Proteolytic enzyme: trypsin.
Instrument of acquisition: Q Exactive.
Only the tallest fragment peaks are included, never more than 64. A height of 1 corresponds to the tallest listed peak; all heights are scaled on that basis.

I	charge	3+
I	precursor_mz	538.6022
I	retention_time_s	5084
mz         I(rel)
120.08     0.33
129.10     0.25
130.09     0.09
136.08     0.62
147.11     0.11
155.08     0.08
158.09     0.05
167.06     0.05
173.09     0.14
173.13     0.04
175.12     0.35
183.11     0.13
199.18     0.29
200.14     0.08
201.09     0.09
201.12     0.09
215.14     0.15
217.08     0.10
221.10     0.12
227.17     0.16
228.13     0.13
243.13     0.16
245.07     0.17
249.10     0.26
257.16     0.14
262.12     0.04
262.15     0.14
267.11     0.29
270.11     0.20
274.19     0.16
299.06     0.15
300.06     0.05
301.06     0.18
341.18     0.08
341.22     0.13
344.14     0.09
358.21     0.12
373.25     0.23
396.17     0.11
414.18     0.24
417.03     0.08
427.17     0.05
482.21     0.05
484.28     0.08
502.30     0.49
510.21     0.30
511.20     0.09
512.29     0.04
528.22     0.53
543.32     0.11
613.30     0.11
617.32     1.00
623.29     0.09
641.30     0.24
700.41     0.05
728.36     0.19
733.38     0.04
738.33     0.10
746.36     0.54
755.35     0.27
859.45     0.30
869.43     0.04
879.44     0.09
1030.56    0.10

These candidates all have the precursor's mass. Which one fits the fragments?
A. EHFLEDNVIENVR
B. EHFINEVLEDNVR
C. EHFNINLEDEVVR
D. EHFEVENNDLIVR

EHFNINLEDEVVR (C).

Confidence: almost certain
Peak identities:
y5	617.32
y6	746.36
b4	528.22
y4	502.30
y1	175.12
imm F	120.08
b4-18	510.21
y7	859.45
b2	267.11
b6	755.35
b2-18	249.10
b5	641.30
b3	414.18
y3	373.25
y6-18	728.36
internal ED	245.07
y2	274.19
internal LE	243.13
internal LE-28	215.14
y2-17	257.16
internal NI	228.13
internal INL	341.22
a5	613.30
b3-18	396.17
internal ED-28	217.08
b5-18	623.29
internal DEV	344.14
internal NI-28	200.14
y4-18	484.28
y1-17	158.09
internal FN	262.12